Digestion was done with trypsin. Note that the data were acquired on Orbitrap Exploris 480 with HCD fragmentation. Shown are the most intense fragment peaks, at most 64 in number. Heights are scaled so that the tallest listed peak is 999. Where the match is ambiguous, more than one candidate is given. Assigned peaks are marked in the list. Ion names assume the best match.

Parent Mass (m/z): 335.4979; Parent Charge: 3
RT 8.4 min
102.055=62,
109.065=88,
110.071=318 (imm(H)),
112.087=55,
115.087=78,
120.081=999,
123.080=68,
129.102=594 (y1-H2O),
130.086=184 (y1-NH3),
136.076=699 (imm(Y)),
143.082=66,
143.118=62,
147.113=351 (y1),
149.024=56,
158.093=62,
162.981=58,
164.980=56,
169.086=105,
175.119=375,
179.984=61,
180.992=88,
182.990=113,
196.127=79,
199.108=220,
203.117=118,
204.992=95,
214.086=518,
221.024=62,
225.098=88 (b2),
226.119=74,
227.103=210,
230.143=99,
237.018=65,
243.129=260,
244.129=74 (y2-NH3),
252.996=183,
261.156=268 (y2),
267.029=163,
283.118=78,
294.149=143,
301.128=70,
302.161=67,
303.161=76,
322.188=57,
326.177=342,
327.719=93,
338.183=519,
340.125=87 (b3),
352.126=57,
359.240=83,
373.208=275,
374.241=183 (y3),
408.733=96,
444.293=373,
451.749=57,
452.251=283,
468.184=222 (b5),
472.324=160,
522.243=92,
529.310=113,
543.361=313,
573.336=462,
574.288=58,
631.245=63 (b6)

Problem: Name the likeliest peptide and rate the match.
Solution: SHDAGYINK
Confidence: 99%
Also possible: none

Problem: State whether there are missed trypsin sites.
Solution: Missed sites: 0.

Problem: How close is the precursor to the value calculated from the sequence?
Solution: From the calculated m/z, 335.4980, an error of -0.4 ppm follows.

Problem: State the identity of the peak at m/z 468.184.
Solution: It is b5 at m/z 468.184: the first 5 residues (SHDAG), charge 1+.

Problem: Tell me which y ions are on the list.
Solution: y1, y2 and y3.